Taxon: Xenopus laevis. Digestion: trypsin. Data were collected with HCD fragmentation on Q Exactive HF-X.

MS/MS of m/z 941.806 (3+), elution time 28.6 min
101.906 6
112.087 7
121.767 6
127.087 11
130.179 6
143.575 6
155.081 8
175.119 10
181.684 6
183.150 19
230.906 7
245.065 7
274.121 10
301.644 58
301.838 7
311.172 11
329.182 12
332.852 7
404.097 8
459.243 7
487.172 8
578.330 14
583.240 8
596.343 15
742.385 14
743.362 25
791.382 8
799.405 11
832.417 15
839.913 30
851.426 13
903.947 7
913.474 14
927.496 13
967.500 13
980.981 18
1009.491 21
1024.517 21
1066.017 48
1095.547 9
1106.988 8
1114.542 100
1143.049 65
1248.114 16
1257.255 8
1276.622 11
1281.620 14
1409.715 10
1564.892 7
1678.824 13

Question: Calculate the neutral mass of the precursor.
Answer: (m/z − 1.00728) × 3 = 2822.396 Da.

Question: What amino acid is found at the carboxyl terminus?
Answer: R, arginine.

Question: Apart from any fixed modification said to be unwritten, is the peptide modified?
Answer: Yep: oxidation on P9.

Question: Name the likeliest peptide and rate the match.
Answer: GLTGPIGPP(ox)GPGGAPGDKGEAGPAGPSGPTGAR
Reliability: high, 90%

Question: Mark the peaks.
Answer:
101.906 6 ?
112.087 7 immonium R-NH3
121.767 6 ?
127.087 11 internal GP-CO
130.179 6 ?
143.575 6 ?
155.081 8 internal GP
175.119 10 y1
181.684 6 ?
183.150 19 ?
230.906 7 ?
245.065 7 ?
274.121 10 ?
301.644 58 ?
301.838 7 ?
311.172 11 b4-H2O
329.182 12 b4
332.852 7 ?
404.097 8 ?
459.243 7 ?
487.172 8 ?
578.330 14 b7-H2O
583.240 8 ?
596.343 15 b7
742.385 14 y8
743.362 25 ?
791.382 8 y18++
799.405 11 y9
832.417 15 ?
839.913 30 y19++
851.426 13 y30+++
903.947 7 y21++
913.474 14 ?
927.496 13 ?
967.500 13 y11
980.981 18 y23++
1009.491 21 y24++
1024.517 21 y12
1066.017 48 y25++
1095.547 9 y13
1106.988 8 ?
1114.542 100 y26++
1143.049 65 y27++
1248.114 16 y29++
1257.255 8 ?
1276.622 11 y30++
1281.620 14 y15
1409.715 10 y16
1564.892 7 ?
1678.824 13 y19